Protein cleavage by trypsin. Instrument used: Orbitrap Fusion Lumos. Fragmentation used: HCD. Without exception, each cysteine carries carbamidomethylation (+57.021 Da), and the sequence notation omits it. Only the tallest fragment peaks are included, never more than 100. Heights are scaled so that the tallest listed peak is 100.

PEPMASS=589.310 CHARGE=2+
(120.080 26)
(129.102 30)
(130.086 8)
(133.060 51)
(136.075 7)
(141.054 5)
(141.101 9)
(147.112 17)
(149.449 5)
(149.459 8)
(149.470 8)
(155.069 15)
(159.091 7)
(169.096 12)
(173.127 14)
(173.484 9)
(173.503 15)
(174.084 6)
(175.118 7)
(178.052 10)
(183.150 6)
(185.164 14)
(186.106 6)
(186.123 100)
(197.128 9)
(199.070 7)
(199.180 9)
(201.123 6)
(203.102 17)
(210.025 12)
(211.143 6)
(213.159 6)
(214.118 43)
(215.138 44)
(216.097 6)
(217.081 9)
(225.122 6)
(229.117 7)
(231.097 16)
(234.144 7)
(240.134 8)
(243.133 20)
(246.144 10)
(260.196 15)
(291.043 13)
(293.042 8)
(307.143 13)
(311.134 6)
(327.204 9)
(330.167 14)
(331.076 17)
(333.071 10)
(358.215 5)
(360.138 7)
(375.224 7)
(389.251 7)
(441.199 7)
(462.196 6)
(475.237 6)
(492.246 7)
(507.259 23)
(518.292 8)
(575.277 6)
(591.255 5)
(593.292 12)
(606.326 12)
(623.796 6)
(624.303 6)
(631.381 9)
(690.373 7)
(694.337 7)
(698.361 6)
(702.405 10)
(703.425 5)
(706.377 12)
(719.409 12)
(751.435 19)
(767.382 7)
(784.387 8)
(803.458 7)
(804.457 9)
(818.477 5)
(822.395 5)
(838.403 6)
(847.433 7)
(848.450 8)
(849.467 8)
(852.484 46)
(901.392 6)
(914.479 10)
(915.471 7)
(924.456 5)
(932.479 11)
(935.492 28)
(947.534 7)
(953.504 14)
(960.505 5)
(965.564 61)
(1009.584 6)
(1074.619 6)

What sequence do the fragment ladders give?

Precursor neutral mass is 1176.605 Da (m/z 589.310, charge state 2+).

The y series goes from the C-terminus, and its starting value is water plus a proton (19.018):
y1 147.112: +128.094 = K
y2 307.143: +160.031 = C(+57.02)
y4 507.259: +200.116 = possibly L/I + S, or T + V
y5 606.326: +99.067 = V
y6 719.409: +113.083 = L/I
y7 848.450: +129.041 = E
y8 935.492: +87.042 = S
Beyond the last y ion, up to the whole peptide (MH+): 242.12 = possibly E + L/I, or K + N, or N + Q

b ladder, starting at 1.007 for a proton, read from the N-terminus:
b2 243.133: +242.126 = possibly E + L/I, or K + N
b3 330.167: +87.034 = S

Sequence with mass gaps: [242.126 Da]SELV[200.116 Da]CK. Any L could be I.

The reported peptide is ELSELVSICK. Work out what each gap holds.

242.126 Da is EL, whose residues add up to 242.127.
200.116 Da is SI, whose residues add up to 200.116.
The peptide's calculated mass is 1176.606 Da.

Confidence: 0.99
Ion assignments:
y1 147.112
y2 307.143
y4 507.259
y5 606.326
y6 719.409
y7 848.450
y8 935.492
b2 243.133
b3 330.167
y1-H2O 129.102
y1-NH3 130.086
b2-H2O 225.122
b4-H2O 441.199
a2 215.138